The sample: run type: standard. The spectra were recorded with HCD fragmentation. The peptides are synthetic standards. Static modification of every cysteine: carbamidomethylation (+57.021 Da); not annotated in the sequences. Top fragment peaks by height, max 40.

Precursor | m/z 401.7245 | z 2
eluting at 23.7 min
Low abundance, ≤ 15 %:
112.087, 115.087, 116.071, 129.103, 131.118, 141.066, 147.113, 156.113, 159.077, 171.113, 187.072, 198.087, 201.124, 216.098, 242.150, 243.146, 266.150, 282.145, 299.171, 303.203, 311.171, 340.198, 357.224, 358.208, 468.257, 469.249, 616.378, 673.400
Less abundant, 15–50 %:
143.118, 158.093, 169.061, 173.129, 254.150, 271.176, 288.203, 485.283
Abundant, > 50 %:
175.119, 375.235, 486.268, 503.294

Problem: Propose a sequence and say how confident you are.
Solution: {"EGLQSLR": "99%"}

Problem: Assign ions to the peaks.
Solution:
imm(R-17)	112.087
int. GL-28	143.118
y1-17	158.093
a2	159.077
b2-18	169.061
int. GL	171.113
int. SL-28	173.129
y1	175.119
b2	187.072
int. QS-18	198.087
int. SL	201.124
int. QS	216.098
int. LQ	242.150
y4-18^2+	243.146
y2-17	271.176
b3-18	282.145
y2	288.203
int. GLQ	299.171
y3-18	357.224
y3-17	358.208
y3	375.235
y4-18	485.283
y4-17	486.268
y4	503.294
y5	616.378
y6	673.400

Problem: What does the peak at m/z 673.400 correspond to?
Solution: Assignment for m/z 673.400: y6, i.e. the last 6 residues (GLQSLR), charge 1+.

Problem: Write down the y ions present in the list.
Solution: y1, y2, y3, y4, y5 and y6.

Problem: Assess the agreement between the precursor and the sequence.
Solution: Error 0.0 ppm vs. calculated m/z 401.7245.

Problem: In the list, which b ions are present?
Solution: b2.